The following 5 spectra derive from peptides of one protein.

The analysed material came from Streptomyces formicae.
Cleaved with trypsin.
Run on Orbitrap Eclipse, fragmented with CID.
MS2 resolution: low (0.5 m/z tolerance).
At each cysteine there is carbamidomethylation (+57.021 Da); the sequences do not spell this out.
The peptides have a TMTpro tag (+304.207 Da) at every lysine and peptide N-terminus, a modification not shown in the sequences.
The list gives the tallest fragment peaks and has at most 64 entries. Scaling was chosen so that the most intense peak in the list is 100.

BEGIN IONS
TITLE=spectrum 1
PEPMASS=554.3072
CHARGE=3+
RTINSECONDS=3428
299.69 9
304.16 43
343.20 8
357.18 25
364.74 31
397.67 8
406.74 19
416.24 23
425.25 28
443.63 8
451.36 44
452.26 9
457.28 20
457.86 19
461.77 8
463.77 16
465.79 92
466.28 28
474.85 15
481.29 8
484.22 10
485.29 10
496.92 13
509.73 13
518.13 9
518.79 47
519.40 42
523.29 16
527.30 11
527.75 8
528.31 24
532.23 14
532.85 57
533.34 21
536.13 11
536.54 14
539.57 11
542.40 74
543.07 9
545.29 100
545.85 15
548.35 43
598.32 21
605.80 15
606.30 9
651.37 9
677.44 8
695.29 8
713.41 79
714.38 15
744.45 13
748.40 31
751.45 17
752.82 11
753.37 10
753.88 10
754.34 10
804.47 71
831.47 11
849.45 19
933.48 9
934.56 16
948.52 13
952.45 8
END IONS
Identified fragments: 451.36 y1 +K, 598.32 y2 +M[Oxidation], 299.69 y2^2, 713.41 y3 +D, 357.18 y3^2, 406.74 y4^2 +V, 457.28 y5^2 +T, 536.54 y7^2 +SA, 677.44 b4, 748.40 b5 +A, 849.45 b6 +T, 425.25 b6^2, 948.52 b7 +V, 474.85 b7^2, 532.23 b8^2 +D, 605.80 b9^2 +M[Oxidation], 695.29 y3-H2O, 397.67 y4-H2O^2, 831.47 b6-H2O, 465.79 b7-H2O^2, 548.35 precursor-H2O^3, 452.26 y1 iso1, 714.38 y3 iso1
Possible identities:
- GDLSATVDM[Oxidation]K: 0.99

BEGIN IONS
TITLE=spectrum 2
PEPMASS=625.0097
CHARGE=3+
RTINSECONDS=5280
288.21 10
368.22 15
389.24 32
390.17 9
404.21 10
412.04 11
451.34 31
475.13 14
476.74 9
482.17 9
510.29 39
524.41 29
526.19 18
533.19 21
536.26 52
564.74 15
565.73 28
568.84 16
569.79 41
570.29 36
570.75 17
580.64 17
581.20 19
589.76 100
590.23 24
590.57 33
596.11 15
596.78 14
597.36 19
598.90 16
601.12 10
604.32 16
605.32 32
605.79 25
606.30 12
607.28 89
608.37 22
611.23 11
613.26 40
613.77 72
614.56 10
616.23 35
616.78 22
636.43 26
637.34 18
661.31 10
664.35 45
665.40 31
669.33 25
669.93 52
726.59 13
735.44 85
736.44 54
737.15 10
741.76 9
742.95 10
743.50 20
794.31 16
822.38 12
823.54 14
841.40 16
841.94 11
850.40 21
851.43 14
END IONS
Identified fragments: 288.21 y2 +LR, 389.24 y3 +T, 536.26 y4 +F, 607.28 y5 +A, 664.35 y6 +G, 850.40 y8 +DA, 526.19 y10^2 +SN, 636.43 b3 +LFA, 605.32 b9^2, 669.33 b11^2 +GA, 742.95 b12^2 +F, 569.79 y11^2 or b8^2, 735.44 y7 or b4, 390.17 y3 iso1, 851.43 y8 iso1
Possible identities:
- LFAVSSNDAGAFTLR: 0.99

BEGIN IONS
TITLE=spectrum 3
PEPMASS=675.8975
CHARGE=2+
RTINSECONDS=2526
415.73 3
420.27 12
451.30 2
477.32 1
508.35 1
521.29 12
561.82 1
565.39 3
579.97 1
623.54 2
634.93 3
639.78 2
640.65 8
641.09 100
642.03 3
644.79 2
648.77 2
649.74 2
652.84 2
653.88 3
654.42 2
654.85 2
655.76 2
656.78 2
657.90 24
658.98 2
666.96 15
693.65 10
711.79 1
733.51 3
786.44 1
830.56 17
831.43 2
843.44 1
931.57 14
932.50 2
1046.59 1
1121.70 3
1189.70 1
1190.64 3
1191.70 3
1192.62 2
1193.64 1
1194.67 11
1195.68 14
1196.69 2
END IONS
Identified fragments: 451.30 y1 +K, 508.35 y2 +G, 565.39 y3 +G, 733.51 y5 +PA, 830.56 y6 +P, 415.73 y6^2, 931.57 y7 +T, 420.27 b1 +D, 521.29 b2 +T, 786.44 b5 +PPA, 843.44 b6 +G, 666.96 precursor-H2O^2, 831.43 y6 iso1, 932.50 y7 iso1
Possible identities:
- DTPPAGGK: 0.99

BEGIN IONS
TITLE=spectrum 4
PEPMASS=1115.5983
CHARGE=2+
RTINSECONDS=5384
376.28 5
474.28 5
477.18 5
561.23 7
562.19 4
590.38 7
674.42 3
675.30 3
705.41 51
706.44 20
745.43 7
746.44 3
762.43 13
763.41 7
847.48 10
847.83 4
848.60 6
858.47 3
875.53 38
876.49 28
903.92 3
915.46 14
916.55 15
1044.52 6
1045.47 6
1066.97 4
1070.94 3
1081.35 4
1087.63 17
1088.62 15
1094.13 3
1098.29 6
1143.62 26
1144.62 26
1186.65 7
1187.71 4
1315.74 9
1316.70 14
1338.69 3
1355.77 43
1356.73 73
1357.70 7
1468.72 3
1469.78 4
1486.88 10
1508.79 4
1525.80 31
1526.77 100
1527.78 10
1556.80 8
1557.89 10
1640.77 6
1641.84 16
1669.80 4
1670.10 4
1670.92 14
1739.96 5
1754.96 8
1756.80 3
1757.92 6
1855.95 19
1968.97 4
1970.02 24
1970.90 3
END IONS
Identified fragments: 474.28 y4, 561.23 y5 +S, 674.42 y6 +L, 745.43 y7 +A, 858.47 y8 +L, 915.46 y9 +G, 1044.52 y10 +E, 1143.62 y11 +V, 1355.77 y13 +PD, 1468.72 y14 +L, 1525.80 y15 +G, 1640.77 y16 +D, 376.28 b1 +A, 477.18 b2 +T, 590.38 b3 +L, 705.41 b4 +D, 762.43 b5 +G, 875.53 b6 +L, 1087.63 b8 +PD, 1186.65 b9 +V, 1315.74 b10 +E, 1556.80 b13 +GLA, 1669.80 b14 +L, 1968.97 b17 +SPD, 1338.69 y13-NH3, 1508.79 y15-NH3, 1739.96 b15-NH3, 847.48 a6, 706.44 b4 iso1, 746.44 y7 iso1, 1187.71 b9 iso1
Possible identities:
- ATLDGLPDVEGLALSPDSR: 0.99

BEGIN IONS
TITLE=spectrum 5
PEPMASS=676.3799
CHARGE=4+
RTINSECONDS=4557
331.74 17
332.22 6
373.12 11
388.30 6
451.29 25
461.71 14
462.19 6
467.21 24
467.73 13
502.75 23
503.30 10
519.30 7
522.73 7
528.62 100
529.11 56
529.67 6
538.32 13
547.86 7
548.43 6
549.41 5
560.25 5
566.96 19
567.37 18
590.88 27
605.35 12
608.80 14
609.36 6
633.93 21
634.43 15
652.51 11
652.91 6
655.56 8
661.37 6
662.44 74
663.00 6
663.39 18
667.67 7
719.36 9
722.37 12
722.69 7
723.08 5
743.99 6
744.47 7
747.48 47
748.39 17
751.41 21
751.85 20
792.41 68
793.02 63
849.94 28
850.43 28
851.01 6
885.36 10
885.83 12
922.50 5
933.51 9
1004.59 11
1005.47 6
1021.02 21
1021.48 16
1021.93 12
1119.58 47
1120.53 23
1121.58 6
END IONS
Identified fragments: 451.29 y1 +K, 662.44 y3 +PN, 331.74 y3^2, 547.86 y4^2 +K, 605.35 y5^2 +D, 633.93 y6^2 +G, 743.99 y8^2 +YG, 792.41 y9^2 +P, 528.62 y9^3, 850.43 y10^2 +D, 885.83 y11^2 +A, 590.88 y11^3, 634.43 b3 +TVE, 933.51 b5 +IW, 1004.59 b6 +A, 1119.58 b7 +D, 608.80 b8^2 +P, 719.36 b10^2 +YG, 1021.02 b13^2 +GDK, 747.48 b4 or b11^2, 1005.47 b6 iso1, 1120.53 b7 iso1
Possible identities:
- TVEIWADPYGGDKPNK: 0.99

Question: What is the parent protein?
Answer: Ig-like domain repeat protein (KY5_3740, A0A291QB17).

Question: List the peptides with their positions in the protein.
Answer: ATLDGLPDVEGLALSPDSR (75-93), LFAVSSNDAGAFTLR (328-342), DTPPAGGK (416-423), TVEIWADPYGGDKPNK (483-498), GDLSATVDMK (509-518).

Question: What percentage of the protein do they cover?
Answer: Together they cover 68 out of 662 residues (10%).